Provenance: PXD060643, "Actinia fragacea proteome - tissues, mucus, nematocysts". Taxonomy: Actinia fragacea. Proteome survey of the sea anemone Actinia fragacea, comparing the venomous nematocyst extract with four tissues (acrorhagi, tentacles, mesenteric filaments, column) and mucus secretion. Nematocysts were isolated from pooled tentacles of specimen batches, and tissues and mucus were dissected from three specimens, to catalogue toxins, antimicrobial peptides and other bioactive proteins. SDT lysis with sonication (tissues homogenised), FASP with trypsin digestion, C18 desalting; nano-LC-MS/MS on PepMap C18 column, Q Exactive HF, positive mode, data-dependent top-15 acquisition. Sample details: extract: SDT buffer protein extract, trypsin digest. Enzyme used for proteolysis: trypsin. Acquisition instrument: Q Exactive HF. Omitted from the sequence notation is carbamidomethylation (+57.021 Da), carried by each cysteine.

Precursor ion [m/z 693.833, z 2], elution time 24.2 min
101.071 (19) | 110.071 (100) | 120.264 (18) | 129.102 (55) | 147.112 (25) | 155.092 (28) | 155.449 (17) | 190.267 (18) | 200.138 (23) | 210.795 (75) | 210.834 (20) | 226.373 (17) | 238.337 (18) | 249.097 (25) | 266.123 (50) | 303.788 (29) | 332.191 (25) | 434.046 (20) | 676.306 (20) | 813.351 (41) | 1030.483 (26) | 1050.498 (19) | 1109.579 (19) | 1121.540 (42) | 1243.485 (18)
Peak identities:
| m/z | ion |
|---|---|
| 110.071 | imm(H) |
| 129.102 | y1-H2O |
| 266.123 | b2 |
| 1121.540 | y10 |
| 813.351 | b7 |
| 147.112 | y1 |
| 249.097 | b2-NH3 |
| 332.191 | y3 |
| 1050.498 | y9 |
| 101.071 | imm(Q) |
Suggested sequence: HQAFEAEIEANK
Confidence: probable
PTMs: none
Molecular formula: C60H91N17O21
Calculated mass: 1385.6575 Da
Explained intensity: 52%
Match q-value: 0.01
Protein match: Spectrin alpha chain, non-erythrocytic 1-like (LOC116308157, A0A6P8J9G7)
Observed mass: 1385.651 Da
Order not shown by the fragments: H1-Q2, F4-E7, I8-E9, A10-N11